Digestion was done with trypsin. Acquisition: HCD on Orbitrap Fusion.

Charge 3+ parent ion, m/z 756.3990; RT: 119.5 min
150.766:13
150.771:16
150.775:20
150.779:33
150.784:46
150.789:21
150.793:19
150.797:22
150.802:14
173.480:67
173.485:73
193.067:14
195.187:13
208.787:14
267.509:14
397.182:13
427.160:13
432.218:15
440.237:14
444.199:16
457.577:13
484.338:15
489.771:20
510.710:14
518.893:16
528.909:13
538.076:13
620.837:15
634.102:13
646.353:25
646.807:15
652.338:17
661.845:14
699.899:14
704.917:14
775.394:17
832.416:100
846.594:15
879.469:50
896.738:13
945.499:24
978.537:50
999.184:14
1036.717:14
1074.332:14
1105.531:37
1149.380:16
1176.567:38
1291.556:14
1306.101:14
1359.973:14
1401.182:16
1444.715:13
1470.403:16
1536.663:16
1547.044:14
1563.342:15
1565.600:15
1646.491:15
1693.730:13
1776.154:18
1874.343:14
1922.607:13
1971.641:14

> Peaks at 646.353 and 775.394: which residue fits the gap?
The distance between the peaks is 129.041, which fits the residue mass of glutamate (E), 129.043.

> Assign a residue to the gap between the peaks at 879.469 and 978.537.
The step is 99.068; valine (V) has residue mass 99.068 and matches it.

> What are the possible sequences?
TSHALAAGLGVIAC[+57.0215]IGETLEQR
Match confidence: 99%

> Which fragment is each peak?
832.416 (y7), 879.469 (b10), 978.537 (b11), 1176.567 (y10), 1105.531 (y9), 646.353 (y5), 945.499 (y8), 489.771 (b11++), 775.394 (y6), 652.338 (b7), 432.218 (y3), 661.845 (b14++), 440.237 (b10++), 397.182 (b4)

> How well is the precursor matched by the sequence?
Calculated m/z: 756.3986; error: +0.5 ppm.

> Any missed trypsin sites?
There are none.

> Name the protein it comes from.
Chloroplast triosephosphate isomerase (TIM, Q5S7Y5), residues 141 to 162.

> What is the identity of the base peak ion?
m/z 832.416 is identified as y7, representing the last 7 residues (GETLEQR), charge 1+.